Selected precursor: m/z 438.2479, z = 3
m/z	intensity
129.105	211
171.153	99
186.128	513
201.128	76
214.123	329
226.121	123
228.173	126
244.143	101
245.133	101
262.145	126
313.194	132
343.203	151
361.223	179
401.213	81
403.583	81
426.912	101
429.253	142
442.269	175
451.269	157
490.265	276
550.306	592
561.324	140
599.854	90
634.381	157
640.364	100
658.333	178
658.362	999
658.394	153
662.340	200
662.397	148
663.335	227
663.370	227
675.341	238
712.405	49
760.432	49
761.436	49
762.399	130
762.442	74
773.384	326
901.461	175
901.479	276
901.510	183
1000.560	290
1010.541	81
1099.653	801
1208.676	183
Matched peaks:
262.145 y2
361.223 y3
490.265 y4
561.324 y5
658.362 y6
773.384 y7
901.479 y8
1000.560 y9
1099.653 y10
550.306 y10^2+
599.854 y11^2+
214.123 b2
313.194 b3
244.143 y2-H2O
245.133 y2-NH3
343.203 y3-H2O
640.364 y6-H2O
186.128 a2
228.173 VK internal
442.269 VVKD internal
Interpretation: NVVVKDPAEVSR
Certainty: near certain, 99%
Mods: none
Error: +5.5 ppm
Matched intensity: 62%
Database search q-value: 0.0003
Neutral mass: 1311.722 Da

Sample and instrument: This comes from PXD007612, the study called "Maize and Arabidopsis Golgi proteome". The study covers Arabidopsis thaliana and Zea mays. Protease: trypsin. Tandem mass spectra were obtained on TripleTOF 5600.